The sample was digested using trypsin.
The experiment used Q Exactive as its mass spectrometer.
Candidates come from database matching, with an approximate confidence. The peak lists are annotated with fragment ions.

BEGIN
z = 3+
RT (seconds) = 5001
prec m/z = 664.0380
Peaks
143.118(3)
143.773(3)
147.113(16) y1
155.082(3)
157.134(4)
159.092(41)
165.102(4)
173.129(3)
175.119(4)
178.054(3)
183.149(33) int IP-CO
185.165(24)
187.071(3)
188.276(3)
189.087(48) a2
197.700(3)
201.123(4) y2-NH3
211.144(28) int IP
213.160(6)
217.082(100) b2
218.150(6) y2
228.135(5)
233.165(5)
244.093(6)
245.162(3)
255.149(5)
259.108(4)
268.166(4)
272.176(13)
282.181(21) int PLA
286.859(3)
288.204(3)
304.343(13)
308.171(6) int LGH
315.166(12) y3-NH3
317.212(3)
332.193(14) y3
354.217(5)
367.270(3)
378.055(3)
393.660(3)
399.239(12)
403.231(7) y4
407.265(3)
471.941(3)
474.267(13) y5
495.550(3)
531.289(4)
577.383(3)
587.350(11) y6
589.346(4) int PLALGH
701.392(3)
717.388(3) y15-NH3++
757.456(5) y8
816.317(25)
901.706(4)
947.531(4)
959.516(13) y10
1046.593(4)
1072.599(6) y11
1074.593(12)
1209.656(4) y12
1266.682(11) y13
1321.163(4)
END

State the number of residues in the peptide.
Residues: 20.

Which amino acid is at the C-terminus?
K, that is, lysine.

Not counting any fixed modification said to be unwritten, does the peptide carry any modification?
None to report.

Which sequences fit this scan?
SEIPLALGHLSDGIIAANAK (99%)

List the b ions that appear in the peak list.
b2.

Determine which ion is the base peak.
The ion b2 accounts for m/z 217.082: the first 2 residues (SE), charge 1+.